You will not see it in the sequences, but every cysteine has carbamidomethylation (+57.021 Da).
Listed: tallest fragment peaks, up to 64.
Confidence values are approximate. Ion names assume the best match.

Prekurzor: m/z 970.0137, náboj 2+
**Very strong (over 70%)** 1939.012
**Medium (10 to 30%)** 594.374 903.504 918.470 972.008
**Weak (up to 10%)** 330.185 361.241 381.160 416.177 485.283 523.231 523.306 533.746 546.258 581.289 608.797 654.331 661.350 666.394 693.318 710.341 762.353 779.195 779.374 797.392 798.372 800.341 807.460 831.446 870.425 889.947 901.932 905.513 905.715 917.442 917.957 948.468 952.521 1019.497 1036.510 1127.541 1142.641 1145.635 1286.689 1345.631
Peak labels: 594.374 y5; 903.504 y8; 1142.641 y11; 1286.689 y13; 710.341 b7; 797.392 b8; 1036.510 b11; 1345.631 b14; 779.374 b8-H2O; 1939.012 parent
What it could be:
1) AFSYLAGSPAAPPDPPRPK (confidence 90%)
PTMs: none
Molecular formula: C90H135N23O25
Precursor error: +6.6 ppm
Share of listed intensity explained: 53%
Cleavages seen: 5 of 18
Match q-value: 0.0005
Protein match: Caskin-2 (Caskin2, Q8VHK1)

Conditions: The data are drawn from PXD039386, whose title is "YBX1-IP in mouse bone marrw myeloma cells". The sample derives from Mus musculus. Sample conditions: material: bone marrow myeloma cells; treatment: immunoprecipitation with anti-YBX1 antibody; extract: YBX1 immunoprecipitate, in-gel trypsin digest. The digestion used trypsin. Acquired on Q Exactive HF with CID.